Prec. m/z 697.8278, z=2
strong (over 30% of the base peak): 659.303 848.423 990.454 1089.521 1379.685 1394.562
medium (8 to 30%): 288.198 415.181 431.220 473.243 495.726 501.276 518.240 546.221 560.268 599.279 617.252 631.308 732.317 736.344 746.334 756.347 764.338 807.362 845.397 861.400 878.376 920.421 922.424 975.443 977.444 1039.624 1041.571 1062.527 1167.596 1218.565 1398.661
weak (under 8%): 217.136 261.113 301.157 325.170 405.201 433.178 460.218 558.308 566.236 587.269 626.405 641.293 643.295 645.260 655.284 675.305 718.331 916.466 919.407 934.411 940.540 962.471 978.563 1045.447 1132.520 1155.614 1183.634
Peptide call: IMLDGEPYAVEAS - 99%
PTMs: none
Elemental formula: C61H95N13O22S
Monoisotopic mass: 1393.6435 Da
Intensity explained: 38%
Bonds covered: 7 of 12
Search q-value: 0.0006
Precursor neutral mass: 1393.641 Da
Interpreted peaks:
217.136,a2
405.201,y4
415.181,int. LDGE
473.243,b4
560.268,int. PYAVE
631.308,a6
641.293,b6-18
659.303,b6
718.331,y7-18
736.344,y7
756.347,b7
919.407,b8
922.424,y9
990.454,b9
1089.521,b10
1132.520,y11-18
1218.565,b11

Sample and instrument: Digestion protease: trypsin. Instrument | timsTOF Pro.